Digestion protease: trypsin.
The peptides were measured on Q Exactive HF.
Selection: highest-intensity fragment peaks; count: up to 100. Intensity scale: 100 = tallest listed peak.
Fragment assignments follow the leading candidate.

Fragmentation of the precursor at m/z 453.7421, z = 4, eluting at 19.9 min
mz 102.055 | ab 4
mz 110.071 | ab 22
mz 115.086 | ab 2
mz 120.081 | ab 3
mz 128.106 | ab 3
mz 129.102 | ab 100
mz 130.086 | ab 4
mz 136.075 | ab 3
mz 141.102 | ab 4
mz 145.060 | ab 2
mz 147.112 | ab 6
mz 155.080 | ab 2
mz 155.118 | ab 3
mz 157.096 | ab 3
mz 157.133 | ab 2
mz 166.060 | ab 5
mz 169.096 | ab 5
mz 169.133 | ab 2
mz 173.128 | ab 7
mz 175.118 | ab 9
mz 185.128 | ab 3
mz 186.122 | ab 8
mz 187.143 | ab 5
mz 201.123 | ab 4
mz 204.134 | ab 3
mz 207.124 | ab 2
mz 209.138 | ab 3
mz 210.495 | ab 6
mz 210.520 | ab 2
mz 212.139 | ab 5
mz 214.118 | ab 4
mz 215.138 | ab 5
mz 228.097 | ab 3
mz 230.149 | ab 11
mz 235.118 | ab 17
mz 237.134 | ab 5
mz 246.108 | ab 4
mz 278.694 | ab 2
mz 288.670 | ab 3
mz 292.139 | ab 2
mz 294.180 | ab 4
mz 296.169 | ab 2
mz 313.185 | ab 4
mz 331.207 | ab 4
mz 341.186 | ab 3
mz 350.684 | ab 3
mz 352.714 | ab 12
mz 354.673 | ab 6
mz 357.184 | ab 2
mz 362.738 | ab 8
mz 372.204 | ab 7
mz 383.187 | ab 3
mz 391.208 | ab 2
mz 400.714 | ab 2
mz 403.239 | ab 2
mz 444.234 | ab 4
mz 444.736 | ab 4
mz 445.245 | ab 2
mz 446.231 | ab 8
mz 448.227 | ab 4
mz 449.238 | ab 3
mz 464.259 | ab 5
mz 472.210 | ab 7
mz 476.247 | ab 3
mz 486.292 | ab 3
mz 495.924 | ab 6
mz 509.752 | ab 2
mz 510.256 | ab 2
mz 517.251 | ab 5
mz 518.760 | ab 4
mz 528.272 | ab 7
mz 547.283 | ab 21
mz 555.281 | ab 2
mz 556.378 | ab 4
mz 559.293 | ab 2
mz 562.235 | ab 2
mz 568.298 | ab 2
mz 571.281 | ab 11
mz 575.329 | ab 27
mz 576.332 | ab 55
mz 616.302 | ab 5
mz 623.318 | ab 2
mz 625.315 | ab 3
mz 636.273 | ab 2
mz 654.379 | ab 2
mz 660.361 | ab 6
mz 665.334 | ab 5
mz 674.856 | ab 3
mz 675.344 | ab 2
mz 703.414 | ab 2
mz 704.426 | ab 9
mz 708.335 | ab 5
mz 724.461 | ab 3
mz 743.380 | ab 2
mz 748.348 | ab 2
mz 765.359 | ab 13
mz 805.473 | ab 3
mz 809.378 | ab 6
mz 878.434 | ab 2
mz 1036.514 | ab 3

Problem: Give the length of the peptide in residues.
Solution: Residue count: 17.

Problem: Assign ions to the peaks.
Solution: y1 = 147.112, y2 = 204.134, y3 = 357.184, y4 = 472.210, y5 = 571.281, y6 = 708.335, y6++ = 354.673, y7 = 765.359, y7++ = 383.187, y10 = 1036.514, y10++ = 518.760, y11++ = 568.298, y12++ = 625.315, y13++ = 674.856, y14++ = 743.380, y14+++ = 495.924, y15+++ = 528.272, b2 = 230.149, b4 = 464.259, y1-H2O = 129.102, y1-NH3 = 130.086, y2-H2O = 186.122, y4-NH3++ = 228.097, y10-H2O++ = 509.752, y11-H2O++ = 559.293, b2-H2O = 212.139, precursor-H2O++++ = 449.238, VNV internal = 313.185, PHVN internal = 448.227, imm. H = 110.071, y10-H2O++ iso1 = 510.256

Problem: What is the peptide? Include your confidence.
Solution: TKPHVNVGTIGHVDH[+15.9949]GK
Confidence: strong
Runners-up: none

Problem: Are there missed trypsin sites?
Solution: There are none.

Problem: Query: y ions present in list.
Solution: y1, y2, y3, y4, y5, y6, y7, y10, y11, y12, y13, y14 and y15.

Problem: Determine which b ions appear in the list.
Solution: b2 and b4.